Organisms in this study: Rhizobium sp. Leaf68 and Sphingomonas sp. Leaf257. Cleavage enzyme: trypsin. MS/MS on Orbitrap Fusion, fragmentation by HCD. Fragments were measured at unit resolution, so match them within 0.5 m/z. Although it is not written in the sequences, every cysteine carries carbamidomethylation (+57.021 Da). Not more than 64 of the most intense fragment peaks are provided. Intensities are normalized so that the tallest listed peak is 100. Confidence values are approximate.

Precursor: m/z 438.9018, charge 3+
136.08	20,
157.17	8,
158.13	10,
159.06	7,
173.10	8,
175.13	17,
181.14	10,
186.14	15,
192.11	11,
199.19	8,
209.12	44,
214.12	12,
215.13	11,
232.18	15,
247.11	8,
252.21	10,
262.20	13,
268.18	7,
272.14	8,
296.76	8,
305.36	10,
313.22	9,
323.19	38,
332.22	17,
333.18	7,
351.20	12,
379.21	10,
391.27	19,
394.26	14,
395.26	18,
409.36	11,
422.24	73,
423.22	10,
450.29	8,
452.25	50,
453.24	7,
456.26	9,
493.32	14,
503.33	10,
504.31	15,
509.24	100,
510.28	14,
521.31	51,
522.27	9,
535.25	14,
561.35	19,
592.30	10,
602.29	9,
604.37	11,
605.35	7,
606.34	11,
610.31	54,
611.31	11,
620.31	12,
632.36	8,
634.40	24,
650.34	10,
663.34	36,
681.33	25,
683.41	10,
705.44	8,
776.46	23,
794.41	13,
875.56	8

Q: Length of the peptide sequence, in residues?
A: A total of 13 residues.

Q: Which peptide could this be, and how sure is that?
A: AHNVVLATGGYGR
Confidence: confident
Other contenders: none

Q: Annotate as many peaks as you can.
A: 509.24 [y5], 422.24 [b4], 610.31 [y6], 521.31 [b5], 452.25 [y4], 209.12 [b2], 323.19 [b3], 681.33 [y7], 634.40 [b6], 136.08 [imm(Y)], 395.26 [y3], 175.13 [y1], 232.18 [y2], 504.31 [b5-NH3], 394.26 [a4], 493.32 [a5], 510.28 [y5 isotope], 794.41 [y8], 214.12 [y2-H2O], 611.31 [y6 isotope], 181.14 [a2], 503.33 [b5-H2O], 158.13 [y1-NH3], 423.22 [b4 isotope], 522.27 [b5 isotope], 705.44 [b7], 875.56 [y9-H2O], 157.17 [y1-H2O], 453.24 [y4 isotope]